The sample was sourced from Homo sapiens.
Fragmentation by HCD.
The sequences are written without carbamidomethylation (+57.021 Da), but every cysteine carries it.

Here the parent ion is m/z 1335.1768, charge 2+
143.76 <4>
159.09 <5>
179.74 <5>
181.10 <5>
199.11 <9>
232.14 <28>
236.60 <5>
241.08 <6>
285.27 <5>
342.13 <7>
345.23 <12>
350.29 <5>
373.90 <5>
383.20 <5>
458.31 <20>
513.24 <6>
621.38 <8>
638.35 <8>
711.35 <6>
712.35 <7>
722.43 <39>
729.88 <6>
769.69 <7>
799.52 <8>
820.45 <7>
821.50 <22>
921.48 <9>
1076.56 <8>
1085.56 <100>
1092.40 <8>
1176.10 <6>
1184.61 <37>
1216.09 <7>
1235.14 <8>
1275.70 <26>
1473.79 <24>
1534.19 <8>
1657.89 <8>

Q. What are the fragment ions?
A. 232.14 is y(2), 345.23 is y(3), 458.31 is y(4), 621.38 is y(5), 722.43 is y(6), 821.50 is y(7), 1275.70 is y(11), 1473.79 is y(13), 1657.89 is y(15), 921.48 is y(17)++, 1085.56 is y(21)++, 1184.61 is y(23)++, 1235.14 is y(24)++, 820.45 is y(15)-H2O++, 1076.56 is y(21)-H2O++, 1176.10 is y(23)-NH3++, 181.10 is int. TP-H2O, 199.11 is int. TP, 342.13 is int. PED, 383.20 is int. PTPS, 513.24 is int. PSSGPS

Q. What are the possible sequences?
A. EATPTPSSGPSPSPTPEDIVTYILGR
Confidence: 99%
Alternatives: n/a

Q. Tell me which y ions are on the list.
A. y2, y3, y4, y5, y6, y7, y11, y13, y15, y17, y21, y23 and y24.